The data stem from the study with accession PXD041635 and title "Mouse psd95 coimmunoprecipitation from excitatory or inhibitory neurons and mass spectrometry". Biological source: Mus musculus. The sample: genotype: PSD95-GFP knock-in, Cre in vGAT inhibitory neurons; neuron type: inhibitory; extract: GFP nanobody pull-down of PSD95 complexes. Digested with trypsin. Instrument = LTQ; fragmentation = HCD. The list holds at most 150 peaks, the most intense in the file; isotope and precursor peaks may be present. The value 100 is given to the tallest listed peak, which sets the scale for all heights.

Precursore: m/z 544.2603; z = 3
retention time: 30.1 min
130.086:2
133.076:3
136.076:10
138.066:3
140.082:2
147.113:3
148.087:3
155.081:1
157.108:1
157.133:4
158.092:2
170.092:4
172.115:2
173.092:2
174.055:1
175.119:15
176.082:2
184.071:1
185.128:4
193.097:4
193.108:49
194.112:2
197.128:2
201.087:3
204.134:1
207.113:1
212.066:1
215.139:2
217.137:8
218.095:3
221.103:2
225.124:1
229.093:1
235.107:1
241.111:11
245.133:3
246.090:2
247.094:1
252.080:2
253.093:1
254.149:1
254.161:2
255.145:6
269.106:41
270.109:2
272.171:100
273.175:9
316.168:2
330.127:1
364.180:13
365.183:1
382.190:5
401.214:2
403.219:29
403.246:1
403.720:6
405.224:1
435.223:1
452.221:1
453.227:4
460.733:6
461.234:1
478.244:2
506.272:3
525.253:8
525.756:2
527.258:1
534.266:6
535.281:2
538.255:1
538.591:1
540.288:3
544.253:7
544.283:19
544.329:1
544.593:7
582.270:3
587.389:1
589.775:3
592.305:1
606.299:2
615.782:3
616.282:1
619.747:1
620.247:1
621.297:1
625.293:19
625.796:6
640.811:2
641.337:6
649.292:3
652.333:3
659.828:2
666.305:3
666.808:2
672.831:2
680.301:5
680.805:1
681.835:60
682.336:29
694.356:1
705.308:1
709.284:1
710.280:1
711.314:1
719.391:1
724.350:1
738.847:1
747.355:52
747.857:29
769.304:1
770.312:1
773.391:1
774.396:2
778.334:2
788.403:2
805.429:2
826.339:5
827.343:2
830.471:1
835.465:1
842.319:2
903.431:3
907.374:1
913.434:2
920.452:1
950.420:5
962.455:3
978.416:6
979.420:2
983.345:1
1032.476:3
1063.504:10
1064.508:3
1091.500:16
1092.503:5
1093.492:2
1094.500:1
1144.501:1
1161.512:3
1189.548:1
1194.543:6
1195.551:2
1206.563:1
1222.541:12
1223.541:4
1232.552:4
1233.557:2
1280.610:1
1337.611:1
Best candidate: HMLAEEDFTREPR
Posterior probability: 99%
PTMs: none
Theoretical neutral mass: 1629.7569 Da
Mass error: +1.3 ppm
From protein: Disks large homolog 3 (Dlg3, P70175)
Organism: Mus musculus
Observed mass: 1629.759 Da
Order not shown by the fragments: F8-R10
Peak annotations: 157.11 -> y_1-H2O, 157.13 -> internal LA-CO, 158.09 -> y_1-NH3, 173.09 -> internal AE-CO, 175.12 -> y_1, 185.13 -> internal LA, 201.09 -> internal AE, 217.14 -> internal ML-CO, 241.11 -> a_2, 245.13 -> internal ML, 254.16 -> y_2-H2O, 255.15 -> y_2-NH3, 269.11 -> b_2, 270.11 -> b_2 M+1, 272.17 -> y_2, 273.18 -> y_2 M+1, 316.17 -> internal MLA, 330.13 -> internal AEE, 364.18 -> b_3-H2O, 365.18 -> b_3-H2O M+1, 382.19 -> b_3, 401.21 -> y_3, 403.22 -> y_6²⁺, 403.72 -> y_6²⁺ M+1, 405.22 -> internal FTR, 452.22 -> y_7-NH3²⁺, 453.23 -> b_4, 460.73 -> y_7²⁺, 461.23 -> y_7²⁺ M+1, 525.25 -> y_8²⁺, 525.76 -> y_8²⁺ M+1, 534.27 -> internal FTRE, 538.26 -> prec-H2O³⁺, 538.59 -> prec-H2O³⁺ M+1, 540.29 -> y_4-NH3, 582.27 -> b_5, 589.78 -> y_9²⁺, 615.78 -> b_10²⁺, 616.28 -> b_10²⁺ M+1, 625.29 -> y_10²⁺, 625.80 -> y_10²⁺ M+1, 641.34 -> y_5-NH3, 672.83 -> y_11-H2O²⁺, 680.30 -> b_11²⁺, 680.81 -> b_11²⁺ M+1, 681.84 -> y_11²⁺, 682.34 -> y_11²⁺ M+1, 711.31 -> b_6, 738.85 -> y_12-NH3²⁺, 747.36 -> y_12²⁺, 747.86 -> y_12²⁺ M+1, 788.40 -> y_6-NH3, 805.43 -> y_6, 826.34 -> b_7, 827.34 -> b_7 M+1, 903.43 -> y_7-NH3, 920.45 -> y_7, 1032.48 -> y_8-NH3, 1161.51 -> y_9-NH3, 1232.55 -> y_10-NH3, 1233.56 -> y_10-NH3 M+1